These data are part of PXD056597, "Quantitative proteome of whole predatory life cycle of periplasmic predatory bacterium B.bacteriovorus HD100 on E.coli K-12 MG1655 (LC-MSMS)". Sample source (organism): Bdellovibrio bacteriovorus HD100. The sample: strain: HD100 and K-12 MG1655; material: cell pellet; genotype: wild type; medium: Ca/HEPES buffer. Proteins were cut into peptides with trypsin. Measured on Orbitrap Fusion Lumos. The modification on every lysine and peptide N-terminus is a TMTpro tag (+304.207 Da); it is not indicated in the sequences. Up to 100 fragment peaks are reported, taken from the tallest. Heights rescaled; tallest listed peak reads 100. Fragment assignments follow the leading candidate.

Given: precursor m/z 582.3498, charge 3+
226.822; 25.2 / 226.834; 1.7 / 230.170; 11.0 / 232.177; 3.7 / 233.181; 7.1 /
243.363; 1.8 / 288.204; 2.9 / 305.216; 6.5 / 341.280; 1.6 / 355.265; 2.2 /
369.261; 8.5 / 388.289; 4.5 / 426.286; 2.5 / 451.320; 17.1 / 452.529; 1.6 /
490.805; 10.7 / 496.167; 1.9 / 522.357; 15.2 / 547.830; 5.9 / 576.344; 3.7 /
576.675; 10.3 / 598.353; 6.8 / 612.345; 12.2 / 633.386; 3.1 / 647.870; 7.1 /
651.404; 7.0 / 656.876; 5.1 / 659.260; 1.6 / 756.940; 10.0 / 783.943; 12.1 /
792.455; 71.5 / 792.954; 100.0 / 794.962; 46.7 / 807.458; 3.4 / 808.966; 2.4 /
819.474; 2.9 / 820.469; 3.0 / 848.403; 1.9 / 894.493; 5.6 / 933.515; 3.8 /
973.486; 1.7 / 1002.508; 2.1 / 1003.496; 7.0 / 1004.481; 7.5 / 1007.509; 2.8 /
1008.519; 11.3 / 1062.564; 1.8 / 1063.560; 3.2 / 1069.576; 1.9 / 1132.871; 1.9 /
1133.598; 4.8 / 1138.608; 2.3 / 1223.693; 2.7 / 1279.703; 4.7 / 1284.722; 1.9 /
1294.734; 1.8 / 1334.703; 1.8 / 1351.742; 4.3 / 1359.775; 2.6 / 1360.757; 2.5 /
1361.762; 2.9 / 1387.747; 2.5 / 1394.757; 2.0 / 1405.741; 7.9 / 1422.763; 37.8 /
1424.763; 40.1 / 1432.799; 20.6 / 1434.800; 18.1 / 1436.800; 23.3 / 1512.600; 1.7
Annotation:
| m/z | ion |
|---|---|
| 451.320 | y1 |
| 522.357 | y2 |
| 651.404 | y3 |
| 894.493 | y5 |
| 1008.519 | y6 |
| 369.261 | b1^2 |
| 426.286 | b2^2 |
| 490.805 | b3^2 |
| 547.830 | b4^2 |
| 1223.693 | b5 |
| 612.345 | b5^2 |
| 1294.734 | b6 |
| 647.870 | b6^2 |
| 633.386 | y3-H2O |
| 576.344 | parent-H2O^3 |
| 576.675 | parent-NH3^3 |
| 305.216 | tag ion |
Rank 1: KNENEAK [99%]
PTMs: only the fixed ones | Formula: C57[13C]21H132N14[15N]6O23 | Calculated monoisotopic mass: 1744.0301 Da | Species: Bdellovibrio bacteriovorus | Measured neutral mass: 1744.028 Da | Stretches of unproven order: none